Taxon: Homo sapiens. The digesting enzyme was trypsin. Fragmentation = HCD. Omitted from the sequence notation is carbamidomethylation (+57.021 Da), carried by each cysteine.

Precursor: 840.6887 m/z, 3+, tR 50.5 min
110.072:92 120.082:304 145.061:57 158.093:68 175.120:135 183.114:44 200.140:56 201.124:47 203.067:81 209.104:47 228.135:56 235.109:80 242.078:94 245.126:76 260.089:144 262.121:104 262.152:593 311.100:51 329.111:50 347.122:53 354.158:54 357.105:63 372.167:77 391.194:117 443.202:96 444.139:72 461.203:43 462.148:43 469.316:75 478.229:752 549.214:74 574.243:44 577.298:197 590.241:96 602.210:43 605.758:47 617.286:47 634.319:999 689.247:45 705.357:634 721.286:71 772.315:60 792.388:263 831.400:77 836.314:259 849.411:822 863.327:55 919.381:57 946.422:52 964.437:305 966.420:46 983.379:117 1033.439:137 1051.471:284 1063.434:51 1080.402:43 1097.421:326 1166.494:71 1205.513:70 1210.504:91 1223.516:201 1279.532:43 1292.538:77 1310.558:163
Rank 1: FSHAM[Oxidation]MDFNLSGDSDGSAGVSESR
Probability correct: 65%
Competing matches: FSHAMM[Oxidation]DFNLSGDSDGSAGVSESR 35%
The fragments leave the site open.
Protein: Transcription factor SOX-5 (SOX5, P35711)
Residues: 518-541
Organism: Homo sapiens
Observed mass: 2519.044 Da
Fragment matches (best match):
Imm-H 110.07
Imm-F 120.08
int. SG 145.06
y1-NH3 158.09
y1 175.12
int. LS-H2O 183.11
int. NL-CO 200.14
int. LS 201.12
int. DS 203.07
int. HA 209.10
int. NL 228.14
b2 235.11
int. SGD-H2O 242.08
y2-NH3 245.13
int. SGD 260.09
int. FN 262.12
y2 262.15
int. SGDS 347.12
b3-H2O 354.16
b3 372.17
y3 391.19
b4 443.20
y4-NH3 461.20
y4 478.23
b9++ 549.21
y5 577.30
b5 590.24
b10++ 605.76
y6-NH3 617.29
y6 634.32
y7 705.36
b6 721.29
b7-CH4SO 772.32
y8 792.39
y9-H2O 831.40
b7 836.31
y9 849.41
b8-CH4SO 919.38
y10-H2O 946.42
y10 964.44
b8 983.38
y11 1051.47
b9-NH3 1080.40
b9 1097.42
y12 1166.49
y13-H2O 1205.51
b10 1210.50
y13 1223.52
b11-H2O 1279.53
y14-H2O 1292.54
y14 1310.56